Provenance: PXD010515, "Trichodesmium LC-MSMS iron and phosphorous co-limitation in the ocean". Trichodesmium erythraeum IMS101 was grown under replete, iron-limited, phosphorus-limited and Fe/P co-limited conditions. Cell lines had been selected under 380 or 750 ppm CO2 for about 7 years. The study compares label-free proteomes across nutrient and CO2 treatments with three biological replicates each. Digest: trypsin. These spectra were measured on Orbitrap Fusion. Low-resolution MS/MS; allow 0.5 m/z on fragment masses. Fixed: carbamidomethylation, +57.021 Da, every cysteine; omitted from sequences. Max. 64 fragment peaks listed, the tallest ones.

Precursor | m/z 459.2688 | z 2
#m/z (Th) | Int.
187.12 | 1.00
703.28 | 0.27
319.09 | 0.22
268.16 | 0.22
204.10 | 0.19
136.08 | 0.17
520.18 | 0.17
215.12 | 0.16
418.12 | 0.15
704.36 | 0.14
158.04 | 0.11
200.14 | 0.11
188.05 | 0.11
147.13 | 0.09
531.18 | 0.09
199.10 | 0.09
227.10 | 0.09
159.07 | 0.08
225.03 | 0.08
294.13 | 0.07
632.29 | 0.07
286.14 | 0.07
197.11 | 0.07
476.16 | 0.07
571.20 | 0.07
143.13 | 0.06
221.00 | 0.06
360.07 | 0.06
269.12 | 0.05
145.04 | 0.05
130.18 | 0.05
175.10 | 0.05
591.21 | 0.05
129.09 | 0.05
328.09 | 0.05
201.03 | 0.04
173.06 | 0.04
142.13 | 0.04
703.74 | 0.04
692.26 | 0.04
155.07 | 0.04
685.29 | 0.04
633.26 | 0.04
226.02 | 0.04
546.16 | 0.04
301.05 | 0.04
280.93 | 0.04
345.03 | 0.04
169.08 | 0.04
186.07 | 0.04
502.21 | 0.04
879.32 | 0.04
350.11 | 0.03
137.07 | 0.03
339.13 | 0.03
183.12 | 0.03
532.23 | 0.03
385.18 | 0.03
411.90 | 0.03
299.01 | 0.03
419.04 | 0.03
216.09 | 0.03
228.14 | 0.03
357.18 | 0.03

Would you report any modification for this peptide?
No.

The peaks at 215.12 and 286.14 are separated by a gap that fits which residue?
Difference 71.02, in line with alanine (A) (residue mass 71.04).

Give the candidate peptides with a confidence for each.
1. TIATLVDGK [confident, 99%]

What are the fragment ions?
187.12 (a2); 703.28 (y7); 319.09 (y3); 268.16 (b3-H2O); 204.10 (y2); 215.12 (b2); 418.12 (y4); 147.13 (y1); 531.18 (y5); 632.29 (y6); 286.14 (b3); 197.11 (b2-H2O); 129.09 (y1-H2O); 685.29 (y7-H2O); 633.26 (y6 13C); 301.05 (y3-H2O); 186.07 (y2-H2O); 532.23 (y5 13C); 419.04 (y4 13C)

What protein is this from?
Peptidase C14, caspase catalytic subunit p20 (Tery_2624, Q111K5), residues 731 to 739.

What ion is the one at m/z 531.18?
The signal at m/z 531.18 corresponds to y5, namely the last 5 residues (LVDGK), charge 1+.

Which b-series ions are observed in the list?
b2 and b3.

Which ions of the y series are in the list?
y1, y2, y3, y4, y5, y6 and y7.